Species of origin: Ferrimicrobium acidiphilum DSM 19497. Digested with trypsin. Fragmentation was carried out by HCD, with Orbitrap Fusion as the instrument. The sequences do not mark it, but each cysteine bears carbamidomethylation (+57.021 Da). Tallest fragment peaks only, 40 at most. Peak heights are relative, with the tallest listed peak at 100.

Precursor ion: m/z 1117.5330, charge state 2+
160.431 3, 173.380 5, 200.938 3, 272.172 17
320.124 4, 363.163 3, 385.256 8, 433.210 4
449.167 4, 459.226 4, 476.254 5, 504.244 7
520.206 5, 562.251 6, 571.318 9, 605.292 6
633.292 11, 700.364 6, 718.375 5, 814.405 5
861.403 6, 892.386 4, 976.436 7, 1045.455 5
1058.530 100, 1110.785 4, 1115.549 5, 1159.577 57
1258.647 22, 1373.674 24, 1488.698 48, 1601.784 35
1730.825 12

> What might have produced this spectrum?
- LADGFELDDVTPFNEGELPR (confidence 0.99)

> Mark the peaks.
y2+: 272.17
int DGF: 320.12
y3+: 385.26
int DGFE: 449.17
a5+: 476.25
b5+: 504.24
y5+: 571.32
a6+: 605.29
b6+: 633.29
y6+: 700.36
y7+: 814.41
b8+: 861.40
b9+: 976.44
y9+: 1058.53
y10+: 1159.58
y11+: 1258.65
y12+: 1373.67
y13+: 1488.70
y14+: 1601.78
y15+: 1730.83